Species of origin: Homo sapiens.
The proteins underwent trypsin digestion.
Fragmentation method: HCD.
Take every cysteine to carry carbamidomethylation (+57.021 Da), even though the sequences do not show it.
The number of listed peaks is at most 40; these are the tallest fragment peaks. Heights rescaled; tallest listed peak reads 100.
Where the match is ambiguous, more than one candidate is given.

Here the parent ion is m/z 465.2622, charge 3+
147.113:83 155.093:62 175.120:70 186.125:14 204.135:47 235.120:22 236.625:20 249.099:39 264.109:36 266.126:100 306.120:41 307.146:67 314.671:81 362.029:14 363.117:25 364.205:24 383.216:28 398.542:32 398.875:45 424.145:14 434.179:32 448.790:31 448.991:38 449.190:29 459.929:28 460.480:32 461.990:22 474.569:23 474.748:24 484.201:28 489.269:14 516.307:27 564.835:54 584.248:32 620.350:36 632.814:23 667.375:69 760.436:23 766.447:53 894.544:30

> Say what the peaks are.
147.11 [y1 +K] | 667.38 [y5] | 766.45 [y6 +V] | 894.54 [y7 +K] | 516.31 [y8^2 +H] | 564.84 [y9^2 +P] | 266.13 [b2 +HQ] | 314.67 [b5^2 +PHK] | 364.21 [b6^2 +V] | 620.35 [y10-NH3^2] | 249.10 [b2-NH3]

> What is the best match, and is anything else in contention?
HQPHKVTQYKK
Reliability: 0.99

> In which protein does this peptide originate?
Large ribosomal subunit protein eL42 (RPL36A, P83881), residues 18 to 28; it is shared, with other genes numbering 1.

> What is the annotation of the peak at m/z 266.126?
m/z 266.126, ion b2, the first 2 residues (HQ), charge 1+.